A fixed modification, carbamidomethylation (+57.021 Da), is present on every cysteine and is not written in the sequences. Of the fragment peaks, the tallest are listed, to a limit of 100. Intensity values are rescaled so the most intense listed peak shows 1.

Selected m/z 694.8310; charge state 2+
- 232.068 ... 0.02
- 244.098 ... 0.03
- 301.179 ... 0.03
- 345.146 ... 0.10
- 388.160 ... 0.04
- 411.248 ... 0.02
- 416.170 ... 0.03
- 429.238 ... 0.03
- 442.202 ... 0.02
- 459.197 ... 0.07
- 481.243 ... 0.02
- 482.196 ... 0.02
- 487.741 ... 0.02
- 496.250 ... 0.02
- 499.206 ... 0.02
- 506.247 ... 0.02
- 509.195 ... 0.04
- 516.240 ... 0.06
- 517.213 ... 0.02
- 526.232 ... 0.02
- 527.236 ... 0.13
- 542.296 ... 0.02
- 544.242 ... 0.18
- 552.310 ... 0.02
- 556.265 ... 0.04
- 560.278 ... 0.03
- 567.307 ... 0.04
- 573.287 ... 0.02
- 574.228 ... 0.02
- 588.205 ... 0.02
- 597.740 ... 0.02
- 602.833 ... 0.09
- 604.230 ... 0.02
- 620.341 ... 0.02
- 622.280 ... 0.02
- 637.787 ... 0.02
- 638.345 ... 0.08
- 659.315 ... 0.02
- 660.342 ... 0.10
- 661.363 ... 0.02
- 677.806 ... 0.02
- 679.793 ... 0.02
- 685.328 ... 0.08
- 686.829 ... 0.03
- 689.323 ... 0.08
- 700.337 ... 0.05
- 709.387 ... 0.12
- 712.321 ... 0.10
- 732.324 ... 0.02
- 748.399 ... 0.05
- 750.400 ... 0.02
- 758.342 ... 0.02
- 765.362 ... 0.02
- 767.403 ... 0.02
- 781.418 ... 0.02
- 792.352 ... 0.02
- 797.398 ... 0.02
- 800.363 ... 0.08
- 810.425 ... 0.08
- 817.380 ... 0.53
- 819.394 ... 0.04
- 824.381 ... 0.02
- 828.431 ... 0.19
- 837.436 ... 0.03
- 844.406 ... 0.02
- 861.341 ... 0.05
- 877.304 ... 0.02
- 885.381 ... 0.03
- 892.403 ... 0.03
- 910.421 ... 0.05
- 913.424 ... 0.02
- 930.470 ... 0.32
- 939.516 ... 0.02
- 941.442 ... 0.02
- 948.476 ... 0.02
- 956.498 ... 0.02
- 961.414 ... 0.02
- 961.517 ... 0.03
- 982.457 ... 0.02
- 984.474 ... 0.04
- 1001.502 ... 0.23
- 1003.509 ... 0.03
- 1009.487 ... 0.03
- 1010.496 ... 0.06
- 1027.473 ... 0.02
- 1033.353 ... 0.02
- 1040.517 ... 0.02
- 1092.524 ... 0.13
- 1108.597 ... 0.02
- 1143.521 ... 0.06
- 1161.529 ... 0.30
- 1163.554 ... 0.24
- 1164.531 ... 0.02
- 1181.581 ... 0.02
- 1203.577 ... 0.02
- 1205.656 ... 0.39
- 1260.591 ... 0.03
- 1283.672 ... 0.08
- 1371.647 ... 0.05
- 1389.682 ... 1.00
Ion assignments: 301.179 y3+ | 388.160 b4+ | 429.238 y4+ | 459.197 b5+ | 560.278 y5+ | 622.280 y11-NH3++ | 659.315 y12++ | 689.323 y6+ | 700.337 b7+ | 800.363 y7-NH3+ | 817.380 y7+ | 913.424 y8-NH3+ | 930.470 y8+ | 984.474 y9-NH3+ | 1001.502 y9+ | 1143.521 y10-H2O+ | 1161.529 y10+ | 1260.591 y11+
Matches:
- AGVCAIQEMQGPK 0.99
Molecular formula: C57H97N17O19S2
Precursor mass error: -8.2 ppm
Share of listed intensity explained: 29%
From protein: Peroxidase (PDIGIT_LOCUS11317, A0A9W4ULI4)
Observed mass: 1387.647 Da
Stretches of unproven order: G11-K13

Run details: Sample organism: Periconia digitata. The sample: strain: Y3 (CNCM I-4278); material: mycelium. Protease: trypsin. Data acquired on timsTOF Pro.